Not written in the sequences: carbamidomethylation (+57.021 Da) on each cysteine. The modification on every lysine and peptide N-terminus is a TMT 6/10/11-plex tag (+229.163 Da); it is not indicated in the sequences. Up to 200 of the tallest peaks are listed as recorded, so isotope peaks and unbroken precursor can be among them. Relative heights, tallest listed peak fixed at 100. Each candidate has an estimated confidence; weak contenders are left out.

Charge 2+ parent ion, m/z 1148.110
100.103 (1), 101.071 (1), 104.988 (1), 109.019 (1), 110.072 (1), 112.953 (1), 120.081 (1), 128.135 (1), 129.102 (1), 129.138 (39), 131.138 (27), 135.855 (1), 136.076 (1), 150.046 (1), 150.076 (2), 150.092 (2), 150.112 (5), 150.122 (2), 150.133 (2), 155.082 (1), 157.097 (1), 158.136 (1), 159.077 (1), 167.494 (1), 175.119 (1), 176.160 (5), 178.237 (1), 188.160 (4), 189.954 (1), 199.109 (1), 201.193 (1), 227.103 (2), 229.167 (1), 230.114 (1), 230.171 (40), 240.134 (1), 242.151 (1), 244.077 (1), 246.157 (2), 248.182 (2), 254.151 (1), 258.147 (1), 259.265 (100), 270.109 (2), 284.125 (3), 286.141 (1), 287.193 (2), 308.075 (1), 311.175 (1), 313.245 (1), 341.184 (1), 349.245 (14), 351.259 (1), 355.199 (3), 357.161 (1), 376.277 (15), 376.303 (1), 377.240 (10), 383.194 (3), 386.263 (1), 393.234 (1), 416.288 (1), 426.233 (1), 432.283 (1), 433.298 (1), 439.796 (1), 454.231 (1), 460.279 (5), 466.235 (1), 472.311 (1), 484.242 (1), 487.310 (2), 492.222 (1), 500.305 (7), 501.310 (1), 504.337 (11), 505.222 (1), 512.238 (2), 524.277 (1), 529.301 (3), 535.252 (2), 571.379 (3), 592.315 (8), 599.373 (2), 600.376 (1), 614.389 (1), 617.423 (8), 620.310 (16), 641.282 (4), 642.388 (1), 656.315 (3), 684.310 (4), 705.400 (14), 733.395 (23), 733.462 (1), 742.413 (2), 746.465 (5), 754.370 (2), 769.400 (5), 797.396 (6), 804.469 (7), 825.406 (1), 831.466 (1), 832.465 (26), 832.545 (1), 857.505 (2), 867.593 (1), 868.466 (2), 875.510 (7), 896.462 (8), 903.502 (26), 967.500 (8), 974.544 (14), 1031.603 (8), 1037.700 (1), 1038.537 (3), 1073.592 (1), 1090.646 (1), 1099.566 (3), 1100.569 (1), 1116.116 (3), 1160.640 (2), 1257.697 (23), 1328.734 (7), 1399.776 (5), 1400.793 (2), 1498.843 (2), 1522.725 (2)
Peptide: FM[Oxidation]CLVAAPEGVEELQK (secure, 99%)
Calculated monoisotopic mass: 2294.2056 Da
Explained intensity: 62%
Bonds covered: 14 of 15
From protein: Uracil phosphoribosyltransferase (upp, P39149)
Protein positions: 157-172
Taxon: Bacillus subtilis
Explained peaks: 376.28: y1, 504.34: y2, 617.42: y3, 746.47: y4, 875.51: y5, 1031.60: y7, 1160.64: y8, 1257.70: y9, 1328.73: y10, 1399.78: y11, 1498.84: y12, 377.24: b1, 524.28: b2, 684.31: b3, 797.40: b4, 896.46: b5, 967.50: b6, 1038.54: b7, 487.31: y2-NH3, 857.51: y5-H2O, 460.28: b2-CH4SO, 620.31: b3-CH4SO, 733.40: b4-CH4SO, 832.47: b5-CH4SO, 903.50: b6-CH4SO, 974.54: b7-CH4SO, 349.25: a1, 656.32: a3, 769.40: a4, 868.47: a5, 1116.12: precursor-CH4SO++, 240.13: int. AAP, 242.15: int. VAA, 284.13: int. PEG, 286.14: int. EGV, 383.19: int. PEGV, 512.24: int. PEGVE, 641.28: int. PEGVEE, 101.07: immonium Q, 120.08: immonium F, 230.17: tag ion, 128.14: reporter, 129.14: reporter, 131.14: reporter

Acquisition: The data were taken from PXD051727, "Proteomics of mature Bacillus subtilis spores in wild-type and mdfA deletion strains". The sample is from Bacillus subtilis PY79. Conditions of this sample: strain: PY79; material: mature spores; extract: high pH reversed-phase peptide fraction; fraction: 4. Digestion of the proteins employed trypsin. Which instrument? Orbitrap Fusion.